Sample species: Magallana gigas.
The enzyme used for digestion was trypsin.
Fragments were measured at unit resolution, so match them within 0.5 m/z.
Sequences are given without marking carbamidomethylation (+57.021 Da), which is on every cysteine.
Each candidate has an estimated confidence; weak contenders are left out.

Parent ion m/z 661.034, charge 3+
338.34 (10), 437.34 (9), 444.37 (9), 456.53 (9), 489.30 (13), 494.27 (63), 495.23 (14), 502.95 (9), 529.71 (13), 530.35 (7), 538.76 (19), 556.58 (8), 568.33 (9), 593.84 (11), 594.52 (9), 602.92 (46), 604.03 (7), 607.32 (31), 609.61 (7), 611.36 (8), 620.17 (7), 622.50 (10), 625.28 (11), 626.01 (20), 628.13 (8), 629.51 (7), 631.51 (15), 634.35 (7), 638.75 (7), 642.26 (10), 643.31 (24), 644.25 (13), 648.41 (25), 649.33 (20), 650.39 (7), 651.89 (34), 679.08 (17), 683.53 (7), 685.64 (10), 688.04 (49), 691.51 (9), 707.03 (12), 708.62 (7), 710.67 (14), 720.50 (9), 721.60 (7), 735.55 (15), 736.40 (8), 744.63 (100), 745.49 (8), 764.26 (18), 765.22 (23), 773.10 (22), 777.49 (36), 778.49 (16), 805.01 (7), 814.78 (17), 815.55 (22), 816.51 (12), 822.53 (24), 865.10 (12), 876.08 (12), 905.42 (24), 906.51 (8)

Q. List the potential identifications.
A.
- EHVKDPATVVQGILGVYR (confidence 0.99)

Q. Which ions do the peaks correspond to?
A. y14^2+ or b14^2+ at 744.63 | y4 or b4 at 494.27 | b13^2+ at 688.04 | b11^2+ or y11^2+ at 602.92 | y7 at 777.49 | y5 at 607.32 | y8 at 905.42 | b16^2+ at 822.53 | b15^2+ at 773.10 | b10^2+ at 538.76 | y7 13C at 778.49 | b14-H2O^2+ or y14-H2O^2+ at 735.55 | b12^2+ at 631.51 | b9^2+ at 489.30 | b11-H2O^2+ or y11-H2O^2+ at 593.84 | b12-H2O^2+ at 622.50 | y6 at 720.50 | y3 at 437.34 | y9^2+ at 502.95 | y8 13C at 906.51 | y12-H2O^2+ at 629.51

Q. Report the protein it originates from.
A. Uncharacterized protein (A0A8W8ISU9), residues 286 to 303 (shared; other genes: 1).

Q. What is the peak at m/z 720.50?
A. m/z 720.50 is assigned as y6, that is, the last 6 residues (ILGVYR), charge 1+.

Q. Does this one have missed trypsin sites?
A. 1 found, after K4.